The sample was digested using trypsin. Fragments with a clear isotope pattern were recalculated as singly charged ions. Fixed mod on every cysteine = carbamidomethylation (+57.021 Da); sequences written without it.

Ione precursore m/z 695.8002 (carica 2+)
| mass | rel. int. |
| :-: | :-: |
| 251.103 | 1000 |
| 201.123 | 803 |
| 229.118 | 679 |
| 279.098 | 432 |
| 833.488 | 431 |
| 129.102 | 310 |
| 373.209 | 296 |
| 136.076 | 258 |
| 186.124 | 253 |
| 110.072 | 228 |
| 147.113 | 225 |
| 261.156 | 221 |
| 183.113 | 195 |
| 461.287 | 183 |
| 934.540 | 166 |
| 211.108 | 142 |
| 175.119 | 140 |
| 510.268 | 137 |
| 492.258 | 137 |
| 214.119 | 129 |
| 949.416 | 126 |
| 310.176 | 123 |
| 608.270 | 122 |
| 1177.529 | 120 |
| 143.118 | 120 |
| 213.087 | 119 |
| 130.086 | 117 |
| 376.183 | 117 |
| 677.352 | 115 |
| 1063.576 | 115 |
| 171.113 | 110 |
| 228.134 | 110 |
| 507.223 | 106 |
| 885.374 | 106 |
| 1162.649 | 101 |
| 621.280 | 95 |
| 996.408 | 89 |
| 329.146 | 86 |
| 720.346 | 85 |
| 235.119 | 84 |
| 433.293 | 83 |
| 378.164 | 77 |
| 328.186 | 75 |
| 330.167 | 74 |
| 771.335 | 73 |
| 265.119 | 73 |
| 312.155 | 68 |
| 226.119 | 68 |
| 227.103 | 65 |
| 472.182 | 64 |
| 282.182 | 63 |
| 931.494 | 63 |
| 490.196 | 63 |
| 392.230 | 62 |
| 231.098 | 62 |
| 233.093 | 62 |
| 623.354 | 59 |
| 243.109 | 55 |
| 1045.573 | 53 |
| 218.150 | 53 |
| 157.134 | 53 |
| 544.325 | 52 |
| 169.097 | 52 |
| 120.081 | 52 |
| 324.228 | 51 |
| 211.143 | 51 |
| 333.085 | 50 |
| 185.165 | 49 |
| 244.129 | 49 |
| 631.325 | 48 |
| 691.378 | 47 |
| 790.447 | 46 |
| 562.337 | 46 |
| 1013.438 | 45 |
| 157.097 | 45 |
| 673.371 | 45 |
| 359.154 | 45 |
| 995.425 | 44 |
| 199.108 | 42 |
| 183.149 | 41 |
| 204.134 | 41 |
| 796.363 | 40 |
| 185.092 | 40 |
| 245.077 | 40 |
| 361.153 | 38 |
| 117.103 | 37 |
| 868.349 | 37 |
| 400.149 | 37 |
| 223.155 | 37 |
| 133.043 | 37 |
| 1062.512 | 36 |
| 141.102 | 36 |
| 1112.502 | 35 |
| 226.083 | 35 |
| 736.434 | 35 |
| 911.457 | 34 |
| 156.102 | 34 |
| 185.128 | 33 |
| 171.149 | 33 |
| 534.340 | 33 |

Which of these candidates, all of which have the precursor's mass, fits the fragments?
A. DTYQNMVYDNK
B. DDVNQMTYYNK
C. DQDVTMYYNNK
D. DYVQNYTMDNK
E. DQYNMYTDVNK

DYVQNYTMDNK, candidate D. Matched ions (b and y): 3 for A, 2 for B, 2 for C, 11 for D and 2 for E.

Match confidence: firm
Peak annotations:
ion	m/z
y1	147.113
y2	261.156
y3	376.183
y4	507.223
y5	608.270
y6	771.335
y7	885.374
y8	1013.438
y9	1112.502
b2	279.098
b3	378.164
y1-H2O	129.102
y1-NH3	130.086
y2-NH3	244.129
y3-NH3	359.154
y4-NH3	490.196
y7-NH3	868.349
y8-H2O	995.425
y8-NH3	996.408
a2	251.103
imm Y	136.076